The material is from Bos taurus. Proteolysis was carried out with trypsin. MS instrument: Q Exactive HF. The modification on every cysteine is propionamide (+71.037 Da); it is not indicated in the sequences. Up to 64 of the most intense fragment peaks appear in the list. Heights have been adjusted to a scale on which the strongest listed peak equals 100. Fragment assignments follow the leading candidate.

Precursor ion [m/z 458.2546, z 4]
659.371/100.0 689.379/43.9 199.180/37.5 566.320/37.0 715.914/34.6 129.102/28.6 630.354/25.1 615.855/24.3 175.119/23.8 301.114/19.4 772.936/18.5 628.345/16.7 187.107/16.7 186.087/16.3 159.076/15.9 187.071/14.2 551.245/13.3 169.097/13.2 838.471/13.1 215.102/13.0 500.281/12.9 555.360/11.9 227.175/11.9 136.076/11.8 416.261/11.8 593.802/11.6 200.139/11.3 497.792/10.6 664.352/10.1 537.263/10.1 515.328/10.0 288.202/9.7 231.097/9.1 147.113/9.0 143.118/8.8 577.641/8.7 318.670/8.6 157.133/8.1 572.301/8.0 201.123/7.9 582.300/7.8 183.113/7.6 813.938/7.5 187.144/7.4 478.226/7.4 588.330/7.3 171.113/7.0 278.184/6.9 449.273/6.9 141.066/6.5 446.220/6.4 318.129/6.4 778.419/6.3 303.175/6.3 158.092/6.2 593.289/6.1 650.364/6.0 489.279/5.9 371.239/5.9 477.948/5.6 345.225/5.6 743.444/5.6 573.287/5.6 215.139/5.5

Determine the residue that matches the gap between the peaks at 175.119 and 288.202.
The residue matching the gap of 113.083 is leucine or isoleucine (L/I), residue mass 113.084.

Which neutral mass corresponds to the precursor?
With 1.00728 as the proton mass, (m/z − 1.00728) × 4 = 1828.989 Da.

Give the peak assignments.
659.371: y_12++
566.320: y_10++
715.914: y_13++
615.855: y_11++
175.119: y_1
301.114: int DAN
772.936: y_14++
187.107: a_2
838.471: y_8
215.102: b_2
555.360: y_5
497.792: y_9++
288.202: y_2
577.641: y_16+++
278.184: y_5++
158.092: y_1-NH3
650.364: y_12-H2O++
489.279: y_9-NH3++
345.225: y_3

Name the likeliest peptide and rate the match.
VDANISVHRPGEPLGIR
Conf.: high, 99%
Could also be: n/a
Another precursor seems to contribute: RTLEQIDVIQR [z=3] - y_2 303.175, b_3 371.239, y_3 416.261, b_4 500.281, y_4 515.328, y_5 630.354, y_6 743.444